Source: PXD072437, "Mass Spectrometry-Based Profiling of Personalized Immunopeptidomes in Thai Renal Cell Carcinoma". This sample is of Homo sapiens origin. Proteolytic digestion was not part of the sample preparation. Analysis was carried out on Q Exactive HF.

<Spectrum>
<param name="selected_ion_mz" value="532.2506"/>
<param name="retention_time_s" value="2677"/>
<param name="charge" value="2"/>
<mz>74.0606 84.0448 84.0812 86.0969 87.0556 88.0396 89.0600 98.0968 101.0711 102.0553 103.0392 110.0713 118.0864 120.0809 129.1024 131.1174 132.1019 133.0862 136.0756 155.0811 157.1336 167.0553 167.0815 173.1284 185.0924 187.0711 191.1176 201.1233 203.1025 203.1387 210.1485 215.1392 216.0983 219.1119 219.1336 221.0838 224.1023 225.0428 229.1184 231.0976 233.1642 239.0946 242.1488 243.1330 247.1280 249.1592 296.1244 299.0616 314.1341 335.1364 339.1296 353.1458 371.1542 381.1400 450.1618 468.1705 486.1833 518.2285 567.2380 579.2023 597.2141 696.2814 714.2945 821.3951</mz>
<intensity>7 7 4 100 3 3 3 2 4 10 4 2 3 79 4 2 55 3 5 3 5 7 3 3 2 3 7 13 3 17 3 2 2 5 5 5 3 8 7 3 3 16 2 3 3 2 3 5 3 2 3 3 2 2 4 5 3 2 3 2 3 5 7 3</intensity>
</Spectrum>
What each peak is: 84.0448: imm(E-H2O), 86.0969: imm(L/I), 88.0396: imm(D), 102.0553: imm(E), 120.0809: imm(F), 132.1019: y1, 155.0811: internal GP, 167.0815: internal PS-H2O, 185.0924: internal PS, 191.1176: internal FA-CO, 201.1233: a2, 203.1387: y2, 219.1119: internal FA, 229.1184: b2, 296.1244: internal PSE-H2O, 314.1341: internal PSE, 371.1542: internal GPSE, 567.2380: b6-H2O, 696.2814: b7-H2O, 714.2945: b7
Possible identities:
* VEDGPSEFAL (fairly high)
PTMs: none; Chemical formula: C47H70N10O18; Calculated mass: 1062.4870 Da; Mass error: -0.3 ppm; Explained intensity: 67%